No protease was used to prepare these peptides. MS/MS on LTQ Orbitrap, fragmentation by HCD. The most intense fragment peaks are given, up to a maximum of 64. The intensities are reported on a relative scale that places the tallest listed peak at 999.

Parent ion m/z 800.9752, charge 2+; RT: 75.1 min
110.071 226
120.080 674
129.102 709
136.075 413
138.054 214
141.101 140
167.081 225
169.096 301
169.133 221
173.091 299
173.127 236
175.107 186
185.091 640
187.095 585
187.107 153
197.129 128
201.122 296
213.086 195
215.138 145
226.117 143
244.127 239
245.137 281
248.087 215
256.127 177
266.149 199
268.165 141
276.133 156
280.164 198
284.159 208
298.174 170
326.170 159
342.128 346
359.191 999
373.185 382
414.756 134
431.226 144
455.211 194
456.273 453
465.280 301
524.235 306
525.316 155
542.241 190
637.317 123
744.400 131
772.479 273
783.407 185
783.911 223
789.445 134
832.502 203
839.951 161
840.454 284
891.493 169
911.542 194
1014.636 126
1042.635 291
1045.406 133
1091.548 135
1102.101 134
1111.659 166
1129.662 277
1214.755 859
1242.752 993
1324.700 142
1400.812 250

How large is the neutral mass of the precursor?
Neutral mass = 2 × (m/z − 1.00728) = 1599.936 Da.

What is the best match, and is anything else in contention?
- VTPARPPIPVTIPSVG: 99%

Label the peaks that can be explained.
359.191: y4, 1242.752: b12, 1214.755: a12, 456.273: b9-H2O^2, 465.280: b9^2, 201.122: b2, 1129.662: b11, 1400.812: y14, 244.127: y3-H2O, 173.127: a2, 284.159: int(PSV), 832.502: b8, 266.149: int(PSV-H2O), 280.164: b3-H2O, 911.542: b9-H2O, 175.107: y2, 298.174: b3, 1111.659: b11-H2O, 525.316: b5

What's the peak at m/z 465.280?
At m/z 465.280 the ion is b9^2, which denotes the first 9 residues (VTPARPPIP), charge 2+.

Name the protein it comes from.
Poly(U)-binding-splicing factor PUF60 (PUF60, Q9UHX1), residues 383 to 398.